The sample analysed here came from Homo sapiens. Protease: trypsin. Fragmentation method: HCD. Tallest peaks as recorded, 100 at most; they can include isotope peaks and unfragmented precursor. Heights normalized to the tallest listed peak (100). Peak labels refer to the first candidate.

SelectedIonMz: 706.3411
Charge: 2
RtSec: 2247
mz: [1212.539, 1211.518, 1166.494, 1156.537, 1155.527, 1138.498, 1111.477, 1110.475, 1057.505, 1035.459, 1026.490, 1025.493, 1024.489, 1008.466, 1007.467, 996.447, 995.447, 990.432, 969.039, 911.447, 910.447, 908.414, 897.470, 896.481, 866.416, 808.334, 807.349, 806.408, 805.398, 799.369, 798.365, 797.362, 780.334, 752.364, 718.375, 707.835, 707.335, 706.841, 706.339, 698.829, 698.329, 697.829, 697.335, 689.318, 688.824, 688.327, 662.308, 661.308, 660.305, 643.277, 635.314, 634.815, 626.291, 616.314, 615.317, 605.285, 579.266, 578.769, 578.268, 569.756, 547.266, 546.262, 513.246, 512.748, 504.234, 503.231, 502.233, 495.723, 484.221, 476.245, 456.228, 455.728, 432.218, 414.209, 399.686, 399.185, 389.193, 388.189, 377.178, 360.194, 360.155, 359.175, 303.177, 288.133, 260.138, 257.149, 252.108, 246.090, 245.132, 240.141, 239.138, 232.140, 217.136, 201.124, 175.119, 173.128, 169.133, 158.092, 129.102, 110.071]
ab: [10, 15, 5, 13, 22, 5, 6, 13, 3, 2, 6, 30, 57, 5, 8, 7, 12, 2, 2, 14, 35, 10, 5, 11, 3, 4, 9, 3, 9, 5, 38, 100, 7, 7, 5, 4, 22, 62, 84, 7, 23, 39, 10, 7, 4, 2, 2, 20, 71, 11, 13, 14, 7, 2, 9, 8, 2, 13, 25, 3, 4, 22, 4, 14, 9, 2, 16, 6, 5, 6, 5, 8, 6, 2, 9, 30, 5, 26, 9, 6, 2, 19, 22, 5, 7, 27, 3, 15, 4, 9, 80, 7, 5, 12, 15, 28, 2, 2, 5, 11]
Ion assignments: y1+ = 175.119, y2+ = 232.140, y3+ = 303.177, y4+ = 432.218, y5+ = 546.262, y6+ = 660.305, y7+ = 797.362, y7++ = 399.185, y8+ = 910.447, y8++ = 455.728, y9+ = 1024.489, y9++ = 512.748, y10+ = 1155.527, y10++ = 578.268, y11++ = 634.815, b2+ = 257.149, b3+ = 388.189, b4+ = 502.233, b5+ = 615.317, b7+ = 866.416, y1-NH3+ = 158.092, y4-H2O+ = 414.209, y6-NH3+ = 643.277, y7-NH3+ = 780.334, y9-NH3+ = 1007.467, y9-NH3++ = 504.234, y10-NH3+ = 1138.498, y10-NH3++ = 569.756, y11-NH3++ = 626.291, b2-H2O+ = 239.138, b4-H2O+ = 484.221, a3+ = 360.194, parent-H2O++ = 697.335, parent-NH3++ = 697.829, parent++ = 706.339, int(LM-CO) = 217.136, int(LM) = 245.132, int(MN) = 246.090, int(HN) = 252.108, int(LMN) = 359.175, imm(H) = 110.071, b2-H2O+ M+1 = 240.141, b3+ M+1 = 389.193, y7++ M+1 = 399.686, y8++ M+1 = 456.228, b4+ M+1 = 503.231, y9++ M+1 = 513.246, y5+ M+1 = 547.266, y10++ M+1 = 578.769, y10++ M+2 = 579.266, y11++ M+1 = 635.314, y6+ M+1 = 661.308, y6+ M+2 = 662.308, parent-NH3++ M+1 = 698.329, parent-NH3++ M+2 = 698.829, parent++ M+1 = 706.841, y7+ M+1 = 798.365, y7+ M+2 = 799.369, y8+ M+1 = 911.447, y9-NH3+ M+1 = 1008.466, y9+ M+1 = 1025.493, y9+ M+2 = 1026.490, y10+ M+1 = 1156.537
Possible sequences:
  [+42.0106]-TLMNLHNNEAGR: near certain
Modifications: acetylation on the N-terminus; Molecular formula: C57H94N20O20S; Intensity explained: 81%; Backbone bonds with an ion: 11 of 11; Protein match: Protein Wnt-7a (WNT7A, O00755); Protein's organism: Homo sapiens; Order taken from the database: none